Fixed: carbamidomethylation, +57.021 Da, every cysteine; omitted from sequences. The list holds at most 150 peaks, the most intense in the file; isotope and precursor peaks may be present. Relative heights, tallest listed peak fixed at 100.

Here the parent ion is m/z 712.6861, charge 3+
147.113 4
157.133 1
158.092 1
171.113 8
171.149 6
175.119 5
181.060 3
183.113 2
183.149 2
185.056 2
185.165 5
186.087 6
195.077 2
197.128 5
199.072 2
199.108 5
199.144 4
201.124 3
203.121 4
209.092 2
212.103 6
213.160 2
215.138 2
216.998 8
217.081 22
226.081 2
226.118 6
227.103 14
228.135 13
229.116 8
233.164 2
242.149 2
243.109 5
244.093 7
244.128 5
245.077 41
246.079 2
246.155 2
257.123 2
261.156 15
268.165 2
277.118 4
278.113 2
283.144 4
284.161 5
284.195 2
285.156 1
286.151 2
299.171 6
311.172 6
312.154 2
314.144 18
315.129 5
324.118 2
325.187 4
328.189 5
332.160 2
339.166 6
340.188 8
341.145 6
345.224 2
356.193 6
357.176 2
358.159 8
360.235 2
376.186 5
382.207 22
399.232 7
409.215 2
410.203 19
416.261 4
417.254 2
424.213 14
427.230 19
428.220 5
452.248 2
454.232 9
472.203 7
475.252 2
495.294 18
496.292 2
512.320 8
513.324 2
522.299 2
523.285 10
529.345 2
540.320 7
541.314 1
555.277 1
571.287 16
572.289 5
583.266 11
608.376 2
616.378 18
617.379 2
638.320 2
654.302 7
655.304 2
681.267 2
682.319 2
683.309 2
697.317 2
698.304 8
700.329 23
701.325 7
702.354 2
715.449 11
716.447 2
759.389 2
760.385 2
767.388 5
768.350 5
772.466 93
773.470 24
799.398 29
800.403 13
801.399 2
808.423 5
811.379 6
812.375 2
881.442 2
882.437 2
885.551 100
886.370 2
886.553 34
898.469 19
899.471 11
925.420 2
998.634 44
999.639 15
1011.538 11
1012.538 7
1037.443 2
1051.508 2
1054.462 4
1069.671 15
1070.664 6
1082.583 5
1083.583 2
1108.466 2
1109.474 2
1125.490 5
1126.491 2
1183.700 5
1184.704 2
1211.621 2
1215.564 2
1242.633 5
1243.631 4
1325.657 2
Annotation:
147.113	y1
217.081	a2
244.128	y2-NH3
245.077	b2
246.079	b2 iso1
261.156	y2
284.195	int ALV
286.151	y4^2
315.129	int NEA
325.187	int INP
339.166	int EIN-H2O
340.188	int PEI
341.145	int NPE
357.176	int EIN
358.159	b3
376.186	int VEF
424.213	y3
454.232	int EINP
472.203	b4
475.252	int VVEF
571.287	y4
572.289	y4 iso1
681.267	b6-NH3
682.319	y5-H2O
683.309	y5-NH3
698.304	b6
700.329	y5
701.325	y5 iso1
799.398	y6
800.403	y6 iso1
801.399	y6 iso2
811.379	b7
812.375	b7 iso1
881.442	y7-NH3
898.469	y7
899.471	y7 iso1
925.420	b8
1011.538	y8
1012.538	y8 iso1
1037.443	b9-NH3
1054.462	b9
1082.583	y9
1083.583	y9 iso1
1108.466	b10-NH3
1109.474	b10-NH3 iso1
1125.490	b10
1126.491	b10 iso1
1211.621	y10
1325.657	y11
Possible sequences: {"DEINPEINEALVVEFYNK": "very strong"}
PTMs: none; Elemental formula: C96H146N22O33; Theoretical neutral mass: 2135.0423 Da; Bond coverage: 15 of 17; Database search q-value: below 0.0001; Protein match: Small ribosomal subunit protein uS4 (rpsD, P59133); Location: 184-201; Protein's organism: Streptococcus mutans; Precursor neutral mass: 2135.036 Da; Order not shown by the fragments: D1-E2, P5-E6
Likely co-fragmented peptide: LGANAILGVSIAVAR/2 at m/z 712.93, with b2 171.113, y1 175.119, b3 242.149, y2 246.155, y3 345.224, b4 356.193, y4 416.261, b5 427.230, y5 529.345, y6 616.378, y7 715.449, y8 772.466, y9 885.551, y10 998.634, y11 1069.671

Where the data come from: Organism: Streptococcus mutans serotype C. Conditions of this sample: material: cytoplasmic membrane; medium: Terleckyj defined medium; genotype: sfp deletion. Digested with trypsin. Instrument = Q Exactive HF.